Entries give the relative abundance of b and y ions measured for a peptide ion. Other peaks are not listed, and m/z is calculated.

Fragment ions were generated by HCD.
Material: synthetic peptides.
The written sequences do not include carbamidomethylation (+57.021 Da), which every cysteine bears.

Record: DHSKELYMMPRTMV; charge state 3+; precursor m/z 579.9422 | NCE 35
mass=118.086, height=13 y1 / mass=253.093, height=37 b2 / mass=302.168, height=4 y5²⁺ /
mass=340.125, height=7 b3 / mass=355.677, height=5 b6²⁺ / mass=437.209, height=3 b7²⁺ /
mass=468.220, height=4 b4 / mass=502.729, height=3 b8²⁺ / mass=506.276, height=5 y4 /
mass=597.263, height=10 b5 / mass=603.328, height=100 y5 / mass=710.347, height=12 b6 /
mass=734.369, height=42 y6 / mass=745.350, height=2 b12²⁺ / mass=865.409, height=41 y7 /
mass=873.410, height=7 b7 / mass=1004.451, height=6 b8 / mass=1028.473, height=11 y8

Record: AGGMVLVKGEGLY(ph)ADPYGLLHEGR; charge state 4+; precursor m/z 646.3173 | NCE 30
mass=129.066, height=11 b2 / mass=175.119, height=3 y1 / mass=186.087, height=30 b3 /
mass=232.140, height=10 y2 / mass=249.625, height=9 y4²⁺ / mass=306.167, height=7 y5²⁺ /
mass=317.128, height=20 b4 / mass=361.183, height=10 y3 / mass=362.709, height=4 y6²⁺ /
mass=391.219, height=15 y7²⁺ / mass=416.196, height=11 b5 / mass=472.751, height=3 y8²⁺ /
mass=498.242, height=27 y4 / mass=521.277, height=100 y9²⁺ / mass=528.580, height=3 y13³⁺ /
mass=529.280, height=5 b6 / mass=547.587, height=3 y14³⁺ / mass=578.791, height=6 y10²⁺ /
mass=611.326, height=25 y5 / mass=614.309, height=7 y11²⁺ / mass=652.307, height=26 y17³⁺ /
mass=685.330, height=21 y18³⁺ / mass=723.024, height=34 y19³⁺ / mass=735.824, height=10 y12²⁺ /
mass=756.047, height=28 y20³⁺ / mass=781.432, height=36 y7 / mass=818.734, height=4 y22³⁺ /
mass=820.877, height=18 y14²⁺ / mass=837.742, height=4 y23³⁺ / mass=885.398, height=3 y15²⁺ /
mass=913.909, height=25 y16²⁺ / mass=944.495, height=13 y8 / mass=977.957, height=10 y17²⁺ /
mass=1027.491, height=6 y18²⁺ / mass=1041.548, height=27 y9 / mass=1156.575, height=5 y10 /
mass=1227.612, height=3 y11

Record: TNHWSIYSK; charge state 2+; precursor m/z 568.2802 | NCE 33
mass=147.113, height=92 y1 / mass=216.098, height=19 b2 / mass=234.145, height=100 y2 /
mass=353.157, height=72 b3 / mass=397.208, height=60 y3 / mass=460.735, height=70 y7²⁺ /
mass=510.292, height=10 y4 / mass=517.756, height=12 y8²⁺ / mass=539.236, height=20 b4 /
mass=597.324, height=48 y5 / mass=626.268, height=29 b5 / mass=739.352, height=26 b6 /
mass=783.404, height=70 y6 / mass=902.416, height=14 b7 / mass=920.462, height=30 y7 /
mass=989.448, height=7 b8

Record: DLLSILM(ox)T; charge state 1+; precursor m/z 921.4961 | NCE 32
mass=229.118, height=100 b2 / mass=267.101, height=97 y2 / mass=342.202, height=82 b3 /
mass=380.185, height=76 y3 / mass=429.234, height=88 b4 / mass=493.269, height=18 y4 /
mass=542.318, height=32 b5

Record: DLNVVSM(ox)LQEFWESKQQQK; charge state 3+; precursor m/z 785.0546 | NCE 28
mass=147.113, height=1 y1 / mass=229.118, height=14 b2 / mass=275.171, height=1 y2 /
mass=343.161, height=41 b3 / mass=442.230, height=20 b4 / mass=531.289, height=3 y4 /
mass=541.298, height=4 b5 / mass=733.357, height=6 y11²⁺ / mass=746.416, height=7 y6 /
mass=789.899, height=7 y12²⁺ / mass=863.417, height=8 y13²⁺ / mass=875.458, height=15 y7 /
mass=906.933, height=77 y14²⁺ / mass=956.467, height=100 y15²⁺ / mass=1006.001, height=19 y16²⁺ /
mass=1061.537, height=7 y8 / mass=1063.023, height=24 y17²⁺ / mass=1208.606, height=5 y9 /
mass=1337.648, height=5 y10 / mass=1465.707, height=2 y11

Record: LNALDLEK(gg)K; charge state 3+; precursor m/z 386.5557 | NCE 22
mass=147.113, height=10 y1 / mass=228.134, height=53 b2 / mass=259.650, height=2 y3²⁺ /
mass=299.171, height=32 b3 / mass=316.192, height=18 y4²⁺ / mass=373.706, height=12 y5²⁺ /
mass=389.251, height=35 y2 / mass=412.255, height=7 b4 / mass=430.248, height=22 y6²⁺ /
mass=465.766, height=47 y7²⁺ / mass=518.293, height=45 y3 / mass=522.788, height=49 y8²⁺ /
mass=527.282, height=32 b5 / mass=631.377, height=31 y4 / mass=640.366, height=4 b6 /
mass=746.404, height=100 y5 / mass=859.488, height=30 y6 / mass=930.525, height=3 y7

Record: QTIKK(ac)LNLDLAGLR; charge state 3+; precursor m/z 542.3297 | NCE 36
mass=175.119, height=25 y1 / mass=230.114, height=4 b2 / mass=265.176, height=1 y5²⁺ /
mass=288.203, height=3 y2 / mass=343.198, height=1 b3 / mass=345.224, height=39 y3 /
mass=416.262, height=83 y4 / mass=471.293, height=11 b4 / mass=529.346, height=100 y5 /
mass=641.398, height=3 b5 / mass=641.896, height=7 y11²⁺ / mass=644.373, height=94 y6 /
mass=698.438, height=2 y12²⁺ / mass=757.457, height=30 y7 / mass=868.525, height=2 b7 /
mass=871.500, height=19 y8 / mass=984.584, height=9 y9 / mass=1154.689, height=7 y10